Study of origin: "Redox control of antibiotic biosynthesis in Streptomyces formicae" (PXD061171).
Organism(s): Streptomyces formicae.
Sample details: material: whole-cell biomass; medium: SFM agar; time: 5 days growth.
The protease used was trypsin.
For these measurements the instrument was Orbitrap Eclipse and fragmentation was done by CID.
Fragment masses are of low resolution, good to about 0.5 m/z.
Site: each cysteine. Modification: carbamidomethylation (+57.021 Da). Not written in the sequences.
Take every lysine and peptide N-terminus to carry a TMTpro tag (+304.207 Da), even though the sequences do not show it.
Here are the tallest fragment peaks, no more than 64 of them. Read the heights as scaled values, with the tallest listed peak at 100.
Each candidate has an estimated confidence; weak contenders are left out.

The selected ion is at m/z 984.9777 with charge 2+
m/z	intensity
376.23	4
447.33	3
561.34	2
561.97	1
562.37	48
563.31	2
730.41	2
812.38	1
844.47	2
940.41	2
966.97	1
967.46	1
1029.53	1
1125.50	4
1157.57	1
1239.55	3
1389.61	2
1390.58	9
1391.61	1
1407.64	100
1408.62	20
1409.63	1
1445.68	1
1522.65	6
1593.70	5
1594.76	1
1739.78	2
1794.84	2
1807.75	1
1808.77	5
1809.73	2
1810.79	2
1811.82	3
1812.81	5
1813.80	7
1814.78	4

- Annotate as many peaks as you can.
  - 812.38: y6
- 1125.50: y9 +GQQ
- 1239.55: y10 +N
- 1407.64: y12 +PA
- 1522.65: y13 +D
- 1593.70: y14 +A
- 376.23: b1 +A
- 447.33: b2 +A
- 562.37: b3 +D
- 730.41: b5 +PA
- 844.47: b6 +N
- 1029.53: b8 +GQ
- 1157.57: b9 +Q
- 1445.68: b12 +NSS
- 1794.84: b14 +WY
- 1389.61: y12-H2O
- 1390.58: y12-NH3
- 563.31: b3 iso1
- 1391.61: y12-NH3 iso1
- 1408.62: y12 iso1
- 1594.76: y14 iso1

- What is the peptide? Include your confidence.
  AADPANGQQNSSWYR
How sure: 99%
Competing matches: none in contention